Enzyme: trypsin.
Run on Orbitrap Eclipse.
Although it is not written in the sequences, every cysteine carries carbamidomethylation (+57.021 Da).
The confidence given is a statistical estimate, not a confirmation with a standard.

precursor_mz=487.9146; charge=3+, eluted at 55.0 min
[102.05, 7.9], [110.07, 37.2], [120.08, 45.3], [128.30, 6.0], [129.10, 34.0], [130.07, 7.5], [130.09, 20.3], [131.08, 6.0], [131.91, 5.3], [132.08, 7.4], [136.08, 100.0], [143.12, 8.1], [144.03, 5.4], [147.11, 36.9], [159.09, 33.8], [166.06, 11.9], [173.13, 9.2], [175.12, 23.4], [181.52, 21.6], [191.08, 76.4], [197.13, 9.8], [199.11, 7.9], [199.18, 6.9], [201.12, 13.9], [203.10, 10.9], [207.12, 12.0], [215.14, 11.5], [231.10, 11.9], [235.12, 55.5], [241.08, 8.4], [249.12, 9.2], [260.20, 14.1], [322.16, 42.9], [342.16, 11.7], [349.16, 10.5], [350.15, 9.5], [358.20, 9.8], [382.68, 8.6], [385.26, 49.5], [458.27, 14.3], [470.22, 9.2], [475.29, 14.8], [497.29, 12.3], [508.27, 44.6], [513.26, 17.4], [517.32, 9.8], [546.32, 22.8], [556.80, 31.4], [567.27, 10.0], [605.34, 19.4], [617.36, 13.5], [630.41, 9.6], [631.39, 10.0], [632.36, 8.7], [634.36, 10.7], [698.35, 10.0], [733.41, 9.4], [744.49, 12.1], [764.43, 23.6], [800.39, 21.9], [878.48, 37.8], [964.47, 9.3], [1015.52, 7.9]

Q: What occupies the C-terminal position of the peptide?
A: That is lysine (K).

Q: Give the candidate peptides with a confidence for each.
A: YWPHNFAAGSALK
Conf.: high, 99%

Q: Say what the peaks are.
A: 147.11 [y_1], 260.20 [y_2], 475.29 [y_5], 546.32 [y_6], 617.36 [y_7], 764.43 [y_8], 878.48 [y_9], 1015.52 [y_10], 508.27 [y_10++], 556.80 [y_11++], 350.15 [b_2], 129.10 [y_1-H2O], 130.09 [y_1-NH3], 201.12 [y_4-NH3++], 322.16 [a_2], 207.12 [PH-CO internal], 235.12 [PH internal], 349.16 [PHN internal], 110.07 [imm. H], 120.08 [imm. F], 136.08 [imm. Y], 159.09 [imm. W]

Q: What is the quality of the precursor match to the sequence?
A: Computed m/z 487.9140, giving +1.3 ppm error.

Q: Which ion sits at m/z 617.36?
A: Peak m/z 617.36 -> y_7: the last 7 residues (AAGSALK), charge 1+.

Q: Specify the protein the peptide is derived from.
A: PH domain-containing protein (TGME49_294630, A0A125YIN7), residues 765 to 777.

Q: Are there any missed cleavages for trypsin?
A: Zero.